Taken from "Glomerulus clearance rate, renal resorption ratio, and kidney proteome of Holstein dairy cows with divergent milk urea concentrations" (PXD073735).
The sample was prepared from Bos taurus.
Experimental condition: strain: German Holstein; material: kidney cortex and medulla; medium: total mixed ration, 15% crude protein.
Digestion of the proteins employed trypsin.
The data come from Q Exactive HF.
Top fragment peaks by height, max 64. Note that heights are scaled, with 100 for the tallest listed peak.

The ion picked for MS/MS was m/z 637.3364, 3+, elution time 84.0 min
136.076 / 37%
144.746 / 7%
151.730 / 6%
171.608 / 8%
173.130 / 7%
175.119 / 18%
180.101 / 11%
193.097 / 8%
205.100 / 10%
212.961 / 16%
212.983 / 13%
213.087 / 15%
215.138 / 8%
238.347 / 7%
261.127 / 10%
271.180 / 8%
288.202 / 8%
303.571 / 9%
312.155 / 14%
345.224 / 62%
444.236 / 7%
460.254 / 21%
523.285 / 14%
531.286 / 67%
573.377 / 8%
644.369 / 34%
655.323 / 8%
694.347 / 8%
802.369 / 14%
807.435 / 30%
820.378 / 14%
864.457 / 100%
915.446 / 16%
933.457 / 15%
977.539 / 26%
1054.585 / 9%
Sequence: LM(+15.99)TLEDTLLGYLADGLR
Chance of being right: 0.99
PTMs: oxidation on M2; Chemical formula: C84H140N20O28S; Mass error: +0.4 ppm; Protein: ADP-ribosyl cyclase/cyclic ADP-ribose hydrolase 1 (CD38, Q9TTF5); Organism: Bos taurus; Order not shown by the fragments: L1-M2, T3-T7
Peak assignments:
136.076 / 37% <imm(Y)>
144.746 / 7% <unassigned>
151.730 / 6% <unassigned>
171.608 / 8% <unassigned>
173.130 / 7% <unassigned>
175.119 / 18% <y1>
180.101 / 11% <unassigned>
193.097 / 8% <unassigned>
205.100 / 10% <unassigned>
212.961 / 16% <unassigned>
212.983 / 13% <unassigned>
213.087 / 15% <unassigned>
215.138 / 8% <int TL>
238.347 / 7% <unassigned>
261.127 / 10% <b2>
271.180 / 8% <y2-NH3>
288.202 / 8% <y2>
303.571 / 9% <unassigned>
312.155 / 14% <unassigned>
345.224 / 62% <y3>
444.236 / 7% <unassigned>
460.254 / 21% <y4>
523.285 / 14% <unassigned>
531.286 / 67% <y5>
573.377 / 8% <unassigned>
644.369 / 34% <y6>
655.323 / 8% <unassigned>
694.347 / 8% <unassigned>
802.369 / 14% <b7-H2O>
807.435 / 30% <y7>
820.378 / 14% <b7>
864.457 / 100% <y8>
915.446 / 16% <b8-H2O>
933.457 / 15% <b8>
977.539 / 26% <y9>
1054.585 / 9% <unassigned>